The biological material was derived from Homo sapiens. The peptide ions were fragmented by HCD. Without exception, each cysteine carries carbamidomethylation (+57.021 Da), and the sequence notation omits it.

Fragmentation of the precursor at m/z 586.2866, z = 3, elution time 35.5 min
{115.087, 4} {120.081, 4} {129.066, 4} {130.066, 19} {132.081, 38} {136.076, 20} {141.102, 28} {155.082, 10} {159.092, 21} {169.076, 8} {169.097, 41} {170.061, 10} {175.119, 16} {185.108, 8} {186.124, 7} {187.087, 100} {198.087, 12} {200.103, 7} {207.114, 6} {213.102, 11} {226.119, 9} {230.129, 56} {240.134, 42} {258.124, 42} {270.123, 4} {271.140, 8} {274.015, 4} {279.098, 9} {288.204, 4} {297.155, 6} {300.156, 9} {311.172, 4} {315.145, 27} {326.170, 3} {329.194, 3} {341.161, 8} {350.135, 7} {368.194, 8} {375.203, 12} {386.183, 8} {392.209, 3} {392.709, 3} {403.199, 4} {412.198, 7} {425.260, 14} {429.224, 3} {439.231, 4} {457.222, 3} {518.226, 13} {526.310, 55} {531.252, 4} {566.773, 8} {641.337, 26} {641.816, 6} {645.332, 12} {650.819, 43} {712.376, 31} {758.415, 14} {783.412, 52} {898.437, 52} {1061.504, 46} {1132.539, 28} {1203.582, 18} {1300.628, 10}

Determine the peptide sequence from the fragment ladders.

Precursor m/z 586.2866, charge 3+, neutral mass 1755.838 Da.

y series (read from the C-terminus; start 19.018, water plus a proton):
y1 175.119: +156.101 = R
y2 288.204: +113.085 = L/I
y3 425.260: +137.056 = H
y4 526.310: +101.050 = T
y5 641.337: +115.027 = D
y6 712.376: +71.039 = A
y7 783.412: +71.036 = A
y8 898.437: +115.025 = D
y9 1061.504: +163.067 = Y
y10 1132.539: +71.035 = A
y11 1203.582: +71.043 = A
y12 1300.628: +97.046 = P
Remaining mass between the last y ion and MH+: 456.22 = a gap, left open

b series, reading in from the N-terminus, initial value a proton (1.007):
b2 258.124: +257.117 = a gap (could be A + W, or E + Q, in either order)
b3 315.145: +57.021 = G
b4 386.183: +71.038 = A
b5 457.222: +71.039 = A

The steps fix [257.117 Da]GAAPAAYDAADTHLR, where a mass stands for residues that they leave open. L is written for L/I.

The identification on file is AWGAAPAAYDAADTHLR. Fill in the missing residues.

AW accounts for the 257.117 gap (calc. 257.116).
The whole peptide comes to 1755.833 Da, against 1755.838 measured.

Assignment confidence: near certain, 99%
Fragment matches: 230.129 a2; 526.310 y4; 783.412 y7; 898.437 y8; 1061.504 y9; 650.819 y12++; 240.134 AAP internal; 258.124 b2; 169.097 AP internal; 712.376 y6; 141.102 AP-CO internal; 1132.539 y10; 315.145 b3; 641.337 y5; 159.092 W immonium; 136.076 Y immonium; 1203.582 y11; 175.119 y1; 425.260 y3; 518.226 PAAYD internal; 1300.628 y12; 279.098 YD internal; 386.183 b4; 566.773 y10++; 350.135 AYD internal; 200.103 GAA internal; 641.816 y12-H2O++; 297.155 GAAP internal; 311.172 AAPA internal; 129.066 GA internal; 288.204 y2; 403.199 PAAY internal; 531.252 y9++; 457.222 b5; 429.224 a5; 392.209 y7++